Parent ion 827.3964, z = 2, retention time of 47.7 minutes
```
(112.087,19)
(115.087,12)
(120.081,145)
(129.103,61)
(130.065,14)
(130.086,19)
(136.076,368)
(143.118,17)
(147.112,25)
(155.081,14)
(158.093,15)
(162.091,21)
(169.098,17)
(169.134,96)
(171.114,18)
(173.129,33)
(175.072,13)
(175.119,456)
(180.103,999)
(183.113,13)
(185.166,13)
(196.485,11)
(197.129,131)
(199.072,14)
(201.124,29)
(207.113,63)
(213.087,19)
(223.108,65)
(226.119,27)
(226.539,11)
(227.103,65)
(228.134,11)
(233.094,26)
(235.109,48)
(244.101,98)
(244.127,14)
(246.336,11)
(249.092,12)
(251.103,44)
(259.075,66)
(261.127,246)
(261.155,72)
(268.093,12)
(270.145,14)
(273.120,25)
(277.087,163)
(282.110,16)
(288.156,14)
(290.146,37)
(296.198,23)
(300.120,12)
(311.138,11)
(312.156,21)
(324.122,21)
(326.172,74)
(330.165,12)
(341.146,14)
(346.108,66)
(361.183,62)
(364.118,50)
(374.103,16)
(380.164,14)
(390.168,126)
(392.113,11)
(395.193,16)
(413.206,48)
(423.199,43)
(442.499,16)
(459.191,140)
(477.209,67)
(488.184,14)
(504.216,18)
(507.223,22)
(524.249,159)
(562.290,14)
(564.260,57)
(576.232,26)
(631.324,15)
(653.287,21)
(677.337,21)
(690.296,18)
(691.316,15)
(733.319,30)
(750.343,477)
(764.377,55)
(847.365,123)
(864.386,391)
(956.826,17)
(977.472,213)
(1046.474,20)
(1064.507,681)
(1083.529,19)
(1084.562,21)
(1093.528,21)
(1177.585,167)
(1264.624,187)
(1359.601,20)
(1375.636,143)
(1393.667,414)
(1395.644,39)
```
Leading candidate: LM[Oxidation]ESLSINPEYADR (secure, 99%)
Precursor mass error: +4.0 ppm; Matched intensity: 69%; Backbone bonds with an ion: 12 of 13; Order not shown by the fragments: L1-M2
Fragment ions: 112.087 (immonium R-NH3), 136.076 (immonium Y), 158.093 (y1-NH3), 173.129 (SL-CO internal), 175.119 (y1), 183.113 (SL-H2O internal), 197.129 (b2-CH4SO), 201.124 (SL internal), 207.113 (YA-CO internal), 227.103 (PE internal), 228.134 (IN internal), 235.109 (YA internal), 249.092 (M[Oxidation]E-CO internal), 259.075 (M[Oxidation]E-H2O internal), 261.127 (b2), 270.145 (SLS-H2O internal), 273.120 (y2-NH3), 277.087 (M[Oxidation]E internal), 288.156 (SLS internal), 290.146 (y2), 312.156 (ESL-H2O internal), 326.172 (b3-CH4SO), 330.165 (ESL internal), 341.146 (NPE internal), 346.108 (M[Oxidation]ES-H2O internal), 361.183 (y3), 364.118 (M[Oxidation]ES internal), 390.168 (b3), 413.206 (b4-CH4SO), 459.191 (b4-H2O), 477.209 (b4), 507.223 (y4-NH3), 524.249 (y4), 576.232 (PEYAD internal), 653.287 (y5), 733.319 (y6-NH3), 750.343 (y6), 847.365 (y7-NH3), 864.386 (y7), 977.472 (y8), 1046.474 (y9-H2O), 1064.507 (y9), 1177.585 (y10), 1264.624 (y11), 1375.636 (y12-H2O), 1393.667 (y12)

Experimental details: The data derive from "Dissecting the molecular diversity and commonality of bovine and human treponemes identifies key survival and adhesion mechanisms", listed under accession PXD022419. Experimental condition: organism: Treponema sp. T19; material: cell pellet. Digestion: trypsin. MS instrument: Q Exactive.